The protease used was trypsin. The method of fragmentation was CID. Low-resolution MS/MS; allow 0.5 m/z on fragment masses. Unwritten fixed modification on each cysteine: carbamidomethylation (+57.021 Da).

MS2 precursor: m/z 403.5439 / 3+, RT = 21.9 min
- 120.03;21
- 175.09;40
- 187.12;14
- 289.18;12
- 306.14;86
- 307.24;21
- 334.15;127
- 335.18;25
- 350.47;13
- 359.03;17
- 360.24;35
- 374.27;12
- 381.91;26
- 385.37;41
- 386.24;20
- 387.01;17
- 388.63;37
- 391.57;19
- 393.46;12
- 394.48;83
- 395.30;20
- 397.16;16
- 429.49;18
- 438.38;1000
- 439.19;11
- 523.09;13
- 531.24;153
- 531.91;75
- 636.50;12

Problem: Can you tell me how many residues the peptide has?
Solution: A total of 10 residues.

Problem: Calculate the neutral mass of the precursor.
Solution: 1207.610 Da, the result of (m/z minus 1.00728) times 3.

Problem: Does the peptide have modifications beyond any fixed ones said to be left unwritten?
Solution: No, none to report.

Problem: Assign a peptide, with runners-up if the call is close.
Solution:
1) FWGAQTQRSK (very strong, 99%)

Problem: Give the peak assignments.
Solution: y8(2+) (438.38), y9(2+) (531.24), b2 (334.15), a2 (306.14)

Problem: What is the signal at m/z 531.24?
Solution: What appears at m/z 531.24 is y9(2+), namely the last 9 residues (WGAQTQRSK), charge 2+.